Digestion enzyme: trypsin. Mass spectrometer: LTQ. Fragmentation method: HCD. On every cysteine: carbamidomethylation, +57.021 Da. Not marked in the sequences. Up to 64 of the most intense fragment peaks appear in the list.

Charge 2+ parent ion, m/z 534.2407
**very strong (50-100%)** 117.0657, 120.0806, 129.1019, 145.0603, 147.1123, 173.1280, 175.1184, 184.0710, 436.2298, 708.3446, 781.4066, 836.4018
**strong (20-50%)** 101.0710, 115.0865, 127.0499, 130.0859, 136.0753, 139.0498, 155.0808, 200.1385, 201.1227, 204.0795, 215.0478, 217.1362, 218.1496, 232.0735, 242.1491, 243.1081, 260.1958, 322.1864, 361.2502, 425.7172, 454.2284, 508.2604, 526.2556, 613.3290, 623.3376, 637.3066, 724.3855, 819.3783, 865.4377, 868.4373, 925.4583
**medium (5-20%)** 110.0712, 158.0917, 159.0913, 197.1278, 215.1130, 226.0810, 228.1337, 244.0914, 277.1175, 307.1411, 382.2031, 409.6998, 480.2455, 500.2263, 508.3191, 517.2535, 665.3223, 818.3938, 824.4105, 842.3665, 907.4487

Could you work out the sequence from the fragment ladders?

Converting the precursor at m/z 534.2407 (2+) to neutral mass gives 1066.467 Da.

We read the y series from the C-terminus, starting from water plus a proton (19.018):
y1 175.1184: +156.1006 = R
y2 322.1864: +147.0680 = F
y3 508.2604: +186.0740 = W
y4 637.3066: +129.0462 = E
y5 708.3446: +71.0380 = A
y6 836.4018: +128.0572 = Q
Difference between MH+ and the last y ion: 231.07 = a gap that could be A + C(+57.02)

Combined: [231.07 Da]QAEWFR. These steps give only the mass of each gap.

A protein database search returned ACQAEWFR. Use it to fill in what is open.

AC[+57.0215] accounts for the 231.07 gap (calc. 231.068).
The peptide's calculated mass is 1066.465 Da.

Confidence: 99%
Peak annotations: y1 = 175.1184, y2 = 322.1864, y3 = 508.2604, y4 = 637.3066, y5 = 708.3446, y6 = 836.4018, b2 = 232.0735, y1-NH3 = 158.0917, y6-H2O = 818.3938, y6-NH3 = 819.3783, y6-H2O^2 = 409.6998, a2 = 204.0795, imm(Q) = 101.0710, imm(F) = 120.0806, imm(W) = 159.0913